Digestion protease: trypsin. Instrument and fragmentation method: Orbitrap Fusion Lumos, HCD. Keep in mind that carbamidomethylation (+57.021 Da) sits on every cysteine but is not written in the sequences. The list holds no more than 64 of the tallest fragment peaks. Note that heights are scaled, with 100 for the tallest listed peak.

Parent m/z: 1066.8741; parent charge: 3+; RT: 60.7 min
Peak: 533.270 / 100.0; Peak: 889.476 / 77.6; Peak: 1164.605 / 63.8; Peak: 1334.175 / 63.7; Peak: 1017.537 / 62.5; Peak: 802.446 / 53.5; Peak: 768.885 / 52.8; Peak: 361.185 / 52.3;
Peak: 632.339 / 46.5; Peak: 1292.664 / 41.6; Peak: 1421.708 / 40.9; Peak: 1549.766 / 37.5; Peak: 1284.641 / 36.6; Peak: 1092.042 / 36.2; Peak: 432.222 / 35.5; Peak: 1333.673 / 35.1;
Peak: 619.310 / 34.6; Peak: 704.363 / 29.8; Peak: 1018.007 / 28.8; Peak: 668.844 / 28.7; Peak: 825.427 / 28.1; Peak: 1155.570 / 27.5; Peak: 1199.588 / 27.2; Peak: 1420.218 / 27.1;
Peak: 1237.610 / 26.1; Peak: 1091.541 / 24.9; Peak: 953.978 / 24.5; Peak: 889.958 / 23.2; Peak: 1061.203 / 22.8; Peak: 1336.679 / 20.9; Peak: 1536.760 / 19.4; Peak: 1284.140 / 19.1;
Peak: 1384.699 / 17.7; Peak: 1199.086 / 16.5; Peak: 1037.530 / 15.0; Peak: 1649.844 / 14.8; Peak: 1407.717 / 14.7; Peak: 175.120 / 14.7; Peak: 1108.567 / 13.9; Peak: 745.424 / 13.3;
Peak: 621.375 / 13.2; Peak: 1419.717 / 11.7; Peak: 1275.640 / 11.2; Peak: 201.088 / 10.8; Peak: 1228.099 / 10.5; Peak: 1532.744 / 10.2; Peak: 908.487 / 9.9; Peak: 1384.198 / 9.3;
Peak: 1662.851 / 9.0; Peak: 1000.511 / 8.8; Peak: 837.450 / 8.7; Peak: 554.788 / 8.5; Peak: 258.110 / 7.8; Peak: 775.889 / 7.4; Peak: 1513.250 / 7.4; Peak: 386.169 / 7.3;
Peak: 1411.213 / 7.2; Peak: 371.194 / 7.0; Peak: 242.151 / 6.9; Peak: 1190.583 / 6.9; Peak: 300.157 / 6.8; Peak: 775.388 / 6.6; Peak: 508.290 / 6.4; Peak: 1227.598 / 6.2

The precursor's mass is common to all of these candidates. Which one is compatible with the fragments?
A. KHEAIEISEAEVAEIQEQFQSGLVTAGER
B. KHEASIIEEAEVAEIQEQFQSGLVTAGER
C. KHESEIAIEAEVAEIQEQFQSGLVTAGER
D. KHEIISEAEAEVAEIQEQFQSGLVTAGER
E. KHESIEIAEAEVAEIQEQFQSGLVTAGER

KHEIISEAEAEVAEIQEQFQSGLVTAGER (D).

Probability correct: 99%
Assigned peaks:
* 175.120 = y1
* 201.088 = internal EA
* 242.151 = internal IQ
* 258.110 = internal QE
* 300.157 = internal AEV
* 361.185 = y3
* 371.194 = internal EIQ
* 386.169 = internal QEQ
* 432.222 = y4
* 508.290 = b4
* 533.270 = y5
* 554.788 = b10++
* 619.310 = b11++
* 621.375 = b5
* 632.339 = y6
* 668.844 = b12++
* 704.363 = b13++
* 745.424 = y7
* 768.885 = b14++
* 775.388 = y14++
* 775.889 = y14++ M+1
* 802.446 = y8
* 825.427 = b15++
* 837.450 = b7
* 889.476 = y9
* 908.487 = b8
* 953.978 = b17++
* 1000.511 = y10-NH3
* 1017.537 = y10
* 1018.007 = b18++
* 1037.530 = b9
* 1061.203 = precursor-NH3+++
* 1091.541 = b19++
* 1092.042 = b19++ M+1
* 1108.567 = b10
* 1155.570 = b20++
* 1164.605 = y11
* 1190.583 = b21-NH3++
* 1199.086 = b21++
* 1199.588 = b21++ M+1
* 1227.598 = b22++
* 1228.099 = b22++ M+1
* 1237.610 = b11
* 1275.640 = y12-NH3
* 1284.140 = b23++
* 1284.641 = b23++ M+1
* 1292.664 = y12
* 1333.673 = b24++
* 1334.175 = b24++ M+1
* 1336.679 = b12
* 1384.198 = b25++
* 1384.699 = b25++ M+1
* 1407.717 = b13
* 1411.213 = b26-NH3++
* 1419.717 = b26++
* 1420.218 = b26++ M+1
* 1421.708 = y13
* 1532.744 = y14-NH3
* 1536.760 = b14
* 1549.766 = y14
* 1649.844 = b15
* 1662.851 = y15